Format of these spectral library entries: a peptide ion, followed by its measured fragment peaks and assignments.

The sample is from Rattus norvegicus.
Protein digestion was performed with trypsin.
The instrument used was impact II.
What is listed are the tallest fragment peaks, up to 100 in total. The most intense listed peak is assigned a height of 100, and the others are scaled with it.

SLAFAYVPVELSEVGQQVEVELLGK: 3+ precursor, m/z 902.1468
157.100;11
169.131;10
173.129;38 a2
191.119;18
197.130;28
201.119;50 b2
204.131;35 y2
219.113;21
227.175;11
262.144;13
272.159;90 b3
284.137;18
288.144;18
296.117;22
307.141;13
314.148;18
317.214;40 y3
326.169;100 internal PVE
334.173;24 internal AYV
335.130;11
342.151;10
342.194;14
353.126;12
358.159;22 internal EVE
374.653;12
382.171;30 internal FAY
392.233;11
395.183;22
404.194;10
411.255;13
417.248;15
419.229;40 b4
430.298;12 y4
431.219;11
439.215;15
439.252;43 internal PVEL
448.218;11
453.210;24 internal AFAY
454.236;13
457.225;13 internal VEVE
463.234;10
466.222;14
470.237;10
472.256;26 b5-H2O
480.255;15
484.258;11
490.262;47 b5
508.274;20
513.271;12
516.277;12
526.278;14
537.267;10
542.242;15
551.258;11
559.339;47 y5
567.267;14
577.305;25
580.285;10
585.284;10
587.322;10
597.283;14
600.202;10
607.275;11
610.295;17
614.323;12
615.400;28
627.331;11
635.314;12 b6-H2O
635.348;11
637.312;54
639.302;12
641.319;10
653.324;39 b6
655.325;62 internal PVELSE
658.410;34 y6
659.322;11
683.369;12
730.367;12
734.381;27 b7-H2O
736.381;17
752.389;41 b7
754.395;20
784.361;11
786.330;12
787.446;53 y7
801.345;12
849.425;28
886.519;51 y8
956.449;12
980.442;16
1014.578;15 y9
1015.561;12
1067.526;24
1077.504;54
1142.642;18 y10
1183.641;13
1199.665;34 y11
1206.566;12
1427.761;11 y13
1514.805;16 y14
Conf.: 99%

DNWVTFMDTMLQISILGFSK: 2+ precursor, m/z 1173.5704
159.092;83 imm. W
212.070;10 b2-H2O
213.134;20
225.673;9
227.174;11
230.076;43 b2
231.123;10
258.159;23
273.137;14
284.208;14
285.152;22
295.136;17
295.159;10
299.101;23
330.164;12
346.159;14
348.118;34 internal MDT
360.159;15
369.141;17
369.166;13
369.196;19
372.186;14
381.128;15
387.203;11 internal WVT
388.158;29 a3
394.313;10
396.324;26
412.319;28
414.333;40
416.155;100 b3
430.331;20
432.344;46
438.235;39 y4
442.255;11
448.340;31
449.191;11
465.292;10
470.204;9
480.953;9
481.156;12
498.202;34 b4-NH3
498.266;15
499.452;12
500.171;9
502.204;10
515.221;42 b4
540.725;11
544.209;14
551.310;42 y5
551.341;9
563.381;36
579.265;10
579.375;25
581.391;33
582.235;21
582.315;10
592.237;10
594.358;10
596.230;18
597.381;49
598.264;22 b5-H2O
599.230;17
599.406;93
606.326;11
615.397;68
618.269;12
646.261;17
648.653;11
664.389;18 y6
666.333;11
703.361;11
712.070;13
736.337;11
738.316;16
742.322;12
745.331;25 b6-H2O
751.431;58 y7
753.423;10
767.321;10
771.347;16
807.417;11
819.383;14
840.345;12
857.378;13
864.527;24 y8
866.525;10
867.443;10
951.425;11
962.499;14
968.405;18
991.386;10 b8-H2O
992.592;10 y9
1330.477;13
1335.774;11
1337.733;13 y12
1373.625;10
1452.764;12 y13
1596.962;10
1817.929;13
1832.915;13
Conf.: 99%